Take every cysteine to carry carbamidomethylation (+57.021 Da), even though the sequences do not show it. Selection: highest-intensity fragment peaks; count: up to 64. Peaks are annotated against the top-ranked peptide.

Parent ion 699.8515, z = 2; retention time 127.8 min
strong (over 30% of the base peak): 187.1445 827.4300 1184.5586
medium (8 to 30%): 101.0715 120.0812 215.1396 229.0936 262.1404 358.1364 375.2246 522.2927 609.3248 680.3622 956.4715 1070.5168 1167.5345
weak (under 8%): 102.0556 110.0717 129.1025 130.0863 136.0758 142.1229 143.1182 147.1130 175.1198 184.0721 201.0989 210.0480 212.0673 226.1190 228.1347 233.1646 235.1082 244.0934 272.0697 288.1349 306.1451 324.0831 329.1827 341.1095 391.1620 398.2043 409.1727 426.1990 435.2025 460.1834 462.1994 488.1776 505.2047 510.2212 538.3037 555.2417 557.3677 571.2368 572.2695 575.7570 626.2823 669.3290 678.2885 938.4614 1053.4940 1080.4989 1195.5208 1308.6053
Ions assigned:
147.1130: y1 +K
262.1404: y2 +D
375.2246: y3 +I
522.2927: y4 +F
609.3248: y5 +S
680.3622: y6 +A
827.4300: y7 +F
956.4715: y8 +Q[+0.9840]
1070.5168: y9 +N
1184.5586: y10 +N
215.1396: b2 +TL
329.1827: b3 +N
572.2695: b5 +NQ[+0.9840]
129.1025: y1-18
130.0863: y1-17
938.4614: y8-18
1053.4940: y9-17
1167.5345: y10-17
426.1990: b4-17
555.2417: b5-17
187.1445: a2
201.0989: internal NN-28
228.1347: internal LN
229.0936: internal NN
235.1082: internal SF
244.0934: internal NQ[+0.9840]
288.1349: internal FAS-18
306.1451: internal FAS
358.1364: internal NNQ[+0.9840]
391.1620: internal NQ[+0.9840]F
462.1994: internal NQ[+0.9840]FA
505.2047: internal NNQ[+0.9840]F
120.0812: immonium F
Rank 1: TLNNQ[+0.9840]FASFIDK, secure, 99%
Modifications: deamidation on Q5; Cleavages seen: 10 of 11; Protein: Keratin, type II cytoskeletal 78 (KRT78, Q8N1N4); Residues: 117-128; Organism: Homo sapiens; Order not fixed by the main ion series: T1-L2

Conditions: Sample species: Homo sapiens. Sample details: material: stimulated saliva; extract: LysC and trypsin digest; method: nano-LC C18 reversed phase, Q Exactive HF, top12 DDA HCD. Protease for the digest: trypsin. The data were collected using HCD fragmentation.